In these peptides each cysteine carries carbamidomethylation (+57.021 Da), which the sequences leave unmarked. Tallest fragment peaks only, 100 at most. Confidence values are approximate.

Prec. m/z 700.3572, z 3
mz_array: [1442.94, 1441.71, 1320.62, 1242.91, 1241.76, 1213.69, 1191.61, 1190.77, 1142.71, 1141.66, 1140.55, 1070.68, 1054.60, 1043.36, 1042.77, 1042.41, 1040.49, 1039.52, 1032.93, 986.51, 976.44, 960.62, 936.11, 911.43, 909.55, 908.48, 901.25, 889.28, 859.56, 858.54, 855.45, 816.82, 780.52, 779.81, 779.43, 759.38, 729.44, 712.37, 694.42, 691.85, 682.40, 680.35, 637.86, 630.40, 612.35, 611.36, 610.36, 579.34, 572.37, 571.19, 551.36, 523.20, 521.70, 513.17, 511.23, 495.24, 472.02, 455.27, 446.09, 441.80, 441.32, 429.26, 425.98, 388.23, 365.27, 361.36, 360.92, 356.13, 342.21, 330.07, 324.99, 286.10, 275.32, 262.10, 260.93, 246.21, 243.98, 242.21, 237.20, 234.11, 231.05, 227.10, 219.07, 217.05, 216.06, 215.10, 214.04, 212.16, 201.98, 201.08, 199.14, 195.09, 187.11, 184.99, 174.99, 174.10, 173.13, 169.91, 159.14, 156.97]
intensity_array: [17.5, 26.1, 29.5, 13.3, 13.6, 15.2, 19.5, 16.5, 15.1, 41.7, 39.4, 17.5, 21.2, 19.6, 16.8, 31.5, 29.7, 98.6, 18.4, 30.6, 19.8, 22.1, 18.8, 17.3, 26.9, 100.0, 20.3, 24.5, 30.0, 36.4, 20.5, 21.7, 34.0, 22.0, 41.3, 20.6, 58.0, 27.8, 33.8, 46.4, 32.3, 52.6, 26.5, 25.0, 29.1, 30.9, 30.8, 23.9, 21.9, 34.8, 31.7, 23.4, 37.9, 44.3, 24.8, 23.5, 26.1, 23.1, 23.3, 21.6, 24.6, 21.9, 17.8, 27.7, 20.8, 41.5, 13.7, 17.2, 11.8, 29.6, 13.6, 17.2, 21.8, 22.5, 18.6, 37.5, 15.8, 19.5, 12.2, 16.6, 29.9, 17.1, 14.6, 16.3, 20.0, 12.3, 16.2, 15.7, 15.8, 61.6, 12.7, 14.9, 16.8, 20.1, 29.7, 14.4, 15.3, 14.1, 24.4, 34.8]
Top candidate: KTEAEVAETTMEVEYLKK [confident, 99%]
Mass error: -0.3 ppm; Explained intensity: 32%; Bond coverage: 11 of 17; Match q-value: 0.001; Neutral mass: 2098.050 Da; Order taken from the database: K1-V6
Fragment annotation: y7 = 908.48 | y8 = 1039.52 | b7 = 729.44 | y5 = 680.35 | y6 = 779.43 | y9 = 1140.55 | b10-H2O++ = 521.70 | b8 = 858.54 | y9++ = 571.19 | prec-H2O+++ = 694.42 | y4 = 551.36 | y8 isotope = 1040.49 | b12 = 1320.62 | b7-NH3 or y12-H2O++ = 712.37 | y3 = 388.23 | y7 isotope = 909.55 | y12 = 1441.71 | y2 = 275.32 | b7++ = 365.27 | b11 = 1191.61 | b2-H2O = 212.16 | y10 = 1241.76 | y10 isotope = 1242.91

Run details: Sample source (organism): Arabidopsis thaliana. Conditions of this sample: material: seedlings (2-week-old); extract: anti-GFP immunoprecipitate. Enzyme used for proteolysis: trypsin. MS instrument: Orbitrap Fusion. Fragment m/z values are accurate only to about 0.5.